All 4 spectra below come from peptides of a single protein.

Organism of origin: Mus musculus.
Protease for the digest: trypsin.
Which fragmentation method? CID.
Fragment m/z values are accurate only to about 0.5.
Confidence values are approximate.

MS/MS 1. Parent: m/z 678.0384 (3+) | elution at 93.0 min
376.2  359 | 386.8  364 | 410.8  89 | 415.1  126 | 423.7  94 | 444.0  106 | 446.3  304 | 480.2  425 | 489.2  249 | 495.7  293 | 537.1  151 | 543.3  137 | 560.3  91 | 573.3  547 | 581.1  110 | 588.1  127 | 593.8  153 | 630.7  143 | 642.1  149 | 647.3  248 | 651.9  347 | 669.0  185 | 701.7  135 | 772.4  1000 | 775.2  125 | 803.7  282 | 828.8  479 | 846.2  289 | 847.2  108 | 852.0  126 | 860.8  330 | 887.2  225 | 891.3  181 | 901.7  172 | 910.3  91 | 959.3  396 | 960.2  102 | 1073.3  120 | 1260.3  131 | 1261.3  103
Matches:
1. [+229.1629]-SDSDLVIWDPDALK[+229.1629] (99%)
Peaks accounted for:
376.2  y1
489.2  y2
560.3  y3
386.8  y5++
887.2  y6
444.0  y6++
1073.3  y7
537.1  y7++
593.8  y8++
846.2  b6
423.7  b6++
959.3  b7
480.2  b7++
573.3  b8++
1260.3  b9
630.7  b9++
828.8  b13++
772.4  y5 or b12++
847.2  b6 13C
960.2  b7 13C
1261.3  b9 13C

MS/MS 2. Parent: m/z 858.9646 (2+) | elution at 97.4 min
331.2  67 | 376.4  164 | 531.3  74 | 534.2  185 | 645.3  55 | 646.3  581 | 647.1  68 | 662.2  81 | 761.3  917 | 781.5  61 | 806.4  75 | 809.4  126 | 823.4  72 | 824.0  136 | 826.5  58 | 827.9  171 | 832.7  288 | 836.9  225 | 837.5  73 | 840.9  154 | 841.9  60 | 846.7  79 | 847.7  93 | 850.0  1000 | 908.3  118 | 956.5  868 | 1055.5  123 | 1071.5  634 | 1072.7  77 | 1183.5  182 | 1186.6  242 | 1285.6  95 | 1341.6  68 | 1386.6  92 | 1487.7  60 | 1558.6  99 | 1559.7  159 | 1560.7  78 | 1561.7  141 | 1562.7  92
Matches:
1. [+229.1629]-TTVDDFFQGTK[+229.1629] (99%)
Peaks accounted for:
376.4  y1
534.2  y3
662.2  y4
809.4  y5
956.5  y6
1071.5  y7
1186.6  y8
1285.6  y9
1386.6  y10
331.2  b1
531.3  b3
646.3  b4
761.3  b5
908.3  b6
1055.5  b7
1183.5  b8
1341.6  b10
645.3  y4-NH3
850.0  p-H2O++
647.1  b4 13C

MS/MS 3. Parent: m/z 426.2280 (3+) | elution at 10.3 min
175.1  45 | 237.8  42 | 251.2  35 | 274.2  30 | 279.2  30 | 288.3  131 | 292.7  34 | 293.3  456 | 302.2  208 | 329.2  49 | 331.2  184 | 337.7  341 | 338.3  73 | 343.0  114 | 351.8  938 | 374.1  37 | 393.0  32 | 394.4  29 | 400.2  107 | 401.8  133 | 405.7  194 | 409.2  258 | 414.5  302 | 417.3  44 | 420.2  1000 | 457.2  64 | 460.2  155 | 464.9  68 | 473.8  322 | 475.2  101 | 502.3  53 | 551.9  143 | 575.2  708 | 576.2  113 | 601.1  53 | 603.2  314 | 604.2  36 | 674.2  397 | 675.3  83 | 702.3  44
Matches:
1. [+229.1629]-SGTQVDEGVR (99%)
Peaks accounted for:
175.1  y1
274.2  y2
331.2  y3
460.2  y4
575.2  y5
288.3  y5++
674.2  y6
337.7  y6++
401.8  y7++
374.1  b2
475.2  b3
603.2  b4
302.2  b4++
702.3  b5
351.8  b5++
409.2  b6++
473.8  b7++
502.3  b8++
551.9  b9++
279.2  y5-H2O++
457.2  b3-H2O
400.2  b6-H2O++
420.2  p-H2O+++
576.2  y5 13C
604.2  b4 13C
675.3  y6 13C

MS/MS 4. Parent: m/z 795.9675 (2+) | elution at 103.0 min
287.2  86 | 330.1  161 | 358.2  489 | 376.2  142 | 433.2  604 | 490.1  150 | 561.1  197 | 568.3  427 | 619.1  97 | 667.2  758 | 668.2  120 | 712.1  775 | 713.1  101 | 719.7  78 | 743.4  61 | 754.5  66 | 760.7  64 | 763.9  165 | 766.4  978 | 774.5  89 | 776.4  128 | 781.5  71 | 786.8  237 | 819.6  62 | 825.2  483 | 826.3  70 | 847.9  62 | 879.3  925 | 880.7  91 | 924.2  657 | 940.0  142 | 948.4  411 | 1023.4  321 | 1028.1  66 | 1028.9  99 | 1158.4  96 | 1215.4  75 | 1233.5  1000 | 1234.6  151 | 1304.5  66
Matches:
1. [+229.1629]-GAPLVVIC[+47.9847]QGK[+229.1629] (90%)
Peaks accounted for:
376.2  y1
433.2  y2
561.1  y3
712.1  y4
825.2  y5
924.2  y6
1023.4  y7
1233.5  y9
1304.5  y10
287.2  b1
568.3  b4
667.2  b5
766.4  b6
879.3  b7
1158.4  b9
1215.4  b10
330.1  a2
358.2  b2 or y1-H2O
786.8  p-H2O++
668.2  b5 13C
713.1  y4 13C
826.3  y5 13C
1234.6  y9 13C

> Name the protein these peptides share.
Dihydropyrimidinase-related protein 3 (Dpysl3, Q62188).

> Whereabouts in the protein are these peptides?
TTVDDFFQGTK (84-94), SDSDLVIWDPDALK (405-418), GAPLVVICQGK (441-451), SGTQVDEGVR (541-550).

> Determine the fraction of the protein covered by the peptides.
The coverage comes to 46 of 570 residues, or 8%.